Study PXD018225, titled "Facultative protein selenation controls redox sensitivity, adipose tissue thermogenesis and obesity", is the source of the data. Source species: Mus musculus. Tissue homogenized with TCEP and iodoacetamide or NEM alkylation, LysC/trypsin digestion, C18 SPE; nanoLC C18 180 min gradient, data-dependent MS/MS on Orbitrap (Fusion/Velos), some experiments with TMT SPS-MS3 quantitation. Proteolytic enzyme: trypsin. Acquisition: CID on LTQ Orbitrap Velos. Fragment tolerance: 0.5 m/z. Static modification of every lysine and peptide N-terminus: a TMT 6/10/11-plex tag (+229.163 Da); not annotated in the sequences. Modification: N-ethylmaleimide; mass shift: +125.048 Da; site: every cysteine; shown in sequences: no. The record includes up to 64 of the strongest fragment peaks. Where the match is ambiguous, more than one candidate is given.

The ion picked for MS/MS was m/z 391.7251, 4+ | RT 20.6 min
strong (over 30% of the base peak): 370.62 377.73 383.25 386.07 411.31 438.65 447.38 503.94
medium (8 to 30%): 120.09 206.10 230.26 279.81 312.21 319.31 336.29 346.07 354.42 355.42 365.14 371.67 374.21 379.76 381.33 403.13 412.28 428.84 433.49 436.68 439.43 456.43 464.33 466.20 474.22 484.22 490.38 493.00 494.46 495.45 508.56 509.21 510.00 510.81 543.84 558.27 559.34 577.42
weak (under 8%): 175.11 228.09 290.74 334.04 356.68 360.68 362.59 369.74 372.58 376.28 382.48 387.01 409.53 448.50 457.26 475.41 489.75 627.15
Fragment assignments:
- 120.09: imm(F)
- 175.11: y1
- 290.74: b3^2
- 312.21: y2
- 319.31: b4^2
- 383.25: b6^2
- 411.31: y3
- 412.28: y3 isotope
- 428.84: y8^2
- 447.38: b8^2
- 464.33: y9^2 or b12^3
- 466.20: b2
- 493.00: y10^2
- 503.94: b9^2
- 558.27: y4
- 559.34: y4 isotope
- 577.42: b10^2
- 627.15: b11^2
Shortlist: {"VHNGAGGALFVHR": "99%"}
PTMs: only the fixed ones | Chemical formula: C67[13C]4H111N22[15N]O17 | Bonds covered: 10 of 12 | Protein: NADH dehydrogenase [ubiquinone] flavoprotein 2, mitochondrial (Ndufv2, Q9D6J6) | Specificity: one end was not made by the enzyme | Stretches of unproven order: V1-H2, G7-A8